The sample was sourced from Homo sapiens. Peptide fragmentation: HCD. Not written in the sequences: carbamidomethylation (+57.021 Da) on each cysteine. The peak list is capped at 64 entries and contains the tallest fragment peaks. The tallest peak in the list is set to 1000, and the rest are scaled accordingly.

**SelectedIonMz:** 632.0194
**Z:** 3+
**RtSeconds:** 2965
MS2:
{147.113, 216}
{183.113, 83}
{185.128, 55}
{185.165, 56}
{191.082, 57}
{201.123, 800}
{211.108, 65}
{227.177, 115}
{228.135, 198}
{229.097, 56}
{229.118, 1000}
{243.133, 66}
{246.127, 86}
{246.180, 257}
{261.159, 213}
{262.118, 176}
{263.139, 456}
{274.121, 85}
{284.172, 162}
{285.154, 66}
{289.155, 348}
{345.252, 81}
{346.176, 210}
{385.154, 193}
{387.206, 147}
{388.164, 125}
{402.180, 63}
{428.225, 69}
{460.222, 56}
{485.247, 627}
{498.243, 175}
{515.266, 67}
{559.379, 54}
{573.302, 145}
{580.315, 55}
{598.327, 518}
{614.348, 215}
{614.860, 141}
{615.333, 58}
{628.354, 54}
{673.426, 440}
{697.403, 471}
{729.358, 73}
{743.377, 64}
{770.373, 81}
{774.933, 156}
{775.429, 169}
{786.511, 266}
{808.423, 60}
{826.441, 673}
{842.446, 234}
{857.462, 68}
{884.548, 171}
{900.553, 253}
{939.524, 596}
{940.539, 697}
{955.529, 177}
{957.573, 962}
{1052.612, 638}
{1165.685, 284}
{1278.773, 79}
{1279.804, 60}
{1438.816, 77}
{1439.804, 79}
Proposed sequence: VEVQCLLLLEVLGGSHK, probability 99%
Modified residues: only the fixed ones | Theoretical neutral mass: 1893.0394 Da | Mass error: -1.6 ppm | Intensity explained: 56% | Bonds covered: 13 of 16 | Measured neutral mass: 1893.036 Da
Ion assignments: 147.113 is y1; 284.172 is y2; 428.225 is y4; 485.247 is y5; 598.327 is y6; 697.403 is y7; 826.441 is y8; 939.524 is y9; 1052.612 is y10; 1165.685 is y11; 1278.773 is y12; 1438.816 is y13; 229.118 is b2; 729.358 is b6; 842.446 is b7; 955.529 is b8; 580.315 is y6-H2O; 808.423 is y8-H2O; 774.933 is y14-H2O++; 775.429 is y14-NH3++; 211.108 is b2-H2O; 201.123 is a2; 227.177 is LL internal; 228.135 is VQ internal; 243.133 is LE internal; 246.127 is CL-CO internal; 274.121 is CL internal; 387.206 is CLL internal; 388.164 is VQC internal; 402.180 is QCL internal; 515.266 is QCLL internal